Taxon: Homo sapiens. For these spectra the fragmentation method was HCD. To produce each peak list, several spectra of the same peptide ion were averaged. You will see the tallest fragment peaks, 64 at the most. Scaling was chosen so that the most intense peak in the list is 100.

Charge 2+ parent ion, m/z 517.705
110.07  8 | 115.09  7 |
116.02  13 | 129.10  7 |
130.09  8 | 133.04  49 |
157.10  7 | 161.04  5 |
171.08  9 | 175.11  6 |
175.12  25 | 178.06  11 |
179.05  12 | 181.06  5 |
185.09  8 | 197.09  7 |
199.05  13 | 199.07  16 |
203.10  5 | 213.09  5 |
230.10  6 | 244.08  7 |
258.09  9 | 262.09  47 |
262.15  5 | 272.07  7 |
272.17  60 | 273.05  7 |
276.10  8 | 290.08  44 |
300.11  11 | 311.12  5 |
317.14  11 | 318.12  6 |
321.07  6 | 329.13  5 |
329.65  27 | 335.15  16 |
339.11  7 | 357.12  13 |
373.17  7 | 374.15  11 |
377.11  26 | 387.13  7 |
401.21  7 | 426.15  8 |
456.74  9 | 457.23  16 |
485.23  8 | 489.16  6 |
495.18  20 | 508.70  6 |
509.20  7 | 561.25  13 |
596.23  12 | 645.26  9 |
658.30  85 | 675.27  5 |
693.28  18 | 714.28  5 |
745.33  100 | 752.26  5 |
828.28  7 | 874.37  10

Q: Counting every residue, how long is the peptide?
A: 8 amino acid residues.

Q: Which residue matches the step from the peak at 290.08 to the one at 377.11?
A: Gap of 87.03 observed, consistent with residue mass 87.03 for serine (S).

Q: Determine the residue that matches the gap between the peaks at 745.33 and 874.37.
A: They sit 129.04 apart, and that matches glutamate (E) (residue mass 129.04).

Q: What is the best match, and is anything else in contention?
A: C(+57.02)ESPC(+57.02)EPR
Est. probability: 0.99

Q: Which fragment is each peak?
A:
- 175.12: y1 +R
- 272.17: y2 +P
- 401.21: y3 +E
- 561.25: y4 +C(+57.02)
- 658.30: y5 +P
- 329.65: y5²⁺
- 745.33: y6 +S
- 373.17: y6²⁺
- 874.37: y7 +E
- 290.08: b2 +C(+57.02)E
- 377.11: b3 +S
- 272.07: b2-H2O
- 133.04: a1
- 262.09: a2
- 508.70: parent-H2O²⁺
- 157.10: int SP-CO
- 185.09: int SP
- 230.10: int PC(+57.02)-CO
- 258.09: int PC(+57.02)
- 387.13: int PC(+57.02)E
- 509.20: parent-H2O²⁺ iso1

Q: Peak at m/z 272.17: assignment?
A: m/z 272.17 is labelled y2, which refers to the last 2 residues (PR), charge 1+.

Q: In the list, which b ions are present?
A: b2 and b3.

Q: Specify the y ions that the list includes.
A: y1, y2, y3, y4, y5, y6 and y7.

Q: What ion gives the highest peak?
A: m/z 745.33 represents y6, namely the last 6 residues (SPCEPR), charge 1+.